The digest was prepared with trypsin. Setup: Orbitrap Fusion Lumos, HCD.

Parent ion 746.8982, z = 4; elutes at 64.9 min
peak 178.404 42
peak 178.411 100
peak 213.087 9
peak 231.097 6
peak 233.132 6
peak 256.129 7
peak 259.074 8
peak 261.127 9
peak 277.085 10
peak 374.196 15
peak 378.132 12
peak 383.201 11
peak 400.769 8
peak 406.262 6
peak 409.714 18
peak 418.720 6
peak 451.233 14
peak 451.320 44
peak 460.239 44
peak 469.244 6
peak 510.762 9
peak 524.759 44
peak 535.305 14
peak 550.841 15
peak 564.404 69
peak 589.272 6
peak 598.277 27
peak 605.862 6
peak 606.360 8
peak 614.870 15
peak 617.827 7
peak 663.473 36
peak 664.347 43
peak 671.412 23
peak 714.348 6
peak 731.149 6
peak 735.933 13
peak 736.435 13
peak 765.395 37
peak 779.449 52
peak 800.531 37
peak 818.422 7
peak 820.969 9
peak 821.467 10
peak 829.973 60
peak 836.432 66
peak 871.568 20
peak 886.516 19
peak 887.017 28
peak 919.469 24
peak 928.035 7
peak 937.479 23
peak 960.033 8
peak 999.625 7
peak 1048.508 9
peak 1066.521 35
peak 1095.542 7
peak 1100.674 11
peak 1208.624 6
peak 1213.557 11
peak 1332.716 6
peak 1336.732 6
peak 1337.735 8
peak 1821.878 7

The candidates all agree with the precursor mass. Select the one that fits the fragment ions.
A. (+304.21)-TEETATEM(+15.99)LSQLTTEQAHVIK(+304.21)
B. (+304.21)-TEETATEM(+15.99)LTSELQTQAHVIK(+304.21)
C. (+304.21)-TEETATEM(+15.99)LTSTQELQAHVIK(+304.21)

B
Counting the matched b and y ions gives 18 for A, 24 for B and 20 for C.

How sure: 99%
Interpreted peaks:
| m/z | ion |
|---|---|
| 451.320 | y_1 |
| 564.404 | y_2 |
| 663.473 | y_3 |
| 800.531 | y_4 |
| 400.769 | y_4^2 |
| 871.568 | y_5 |
| 999.625 | y_6 |
| 1100.674 | y_7 |
| 550.841 | y_7^2 |
| 614.870 | y_8^2 |
| 671.412 | y_9^2 |
| 735.933 | y_10^2 |
| 779.449 | y_11^2 |
| 829.973 | y_12^2 |
| 886.516 | y_13^2 |
| 960.033 | y_14^2 |
| 406.262 | b_1 |
| 535.305 | b_2 |
| 664.347 | b_3 |
| 765.395 | b_4 |
| 836.432 | b_5 |
| 937.479 | b_6 |
| 1066.521 | b_7 |
| 1213.557 | b_8 |
| 605.862 | y_8-H2O^2 |
| 606.360 | y_8-NH3^2 |
| 820.969 | y_12-H2O^2 |
| 821.467 | y_12-NH3^2 |
| 928.035 | y_14-CH4SO^2 |
| 818.422 | b_5-H2O |
| 919.469 | b_6-H2O |
| 1048.508 | b_7-H2O |
| 213.087 | int(ET-H2O) |
| 231.097 | int(ET) |
| 233.132 | int(M(+15.99)L-CO) |
| 259.074 | int(EM(+15.99)-H2O) |
| 261.127 | int(M(+15.99)L) |
| 277.085 | int(EM(+15.99)) |
| 378.132 | int(TEM(+15.99)) |
| 736.435 | y_10^2 13C |
| 887.017 | y_13^2 13C |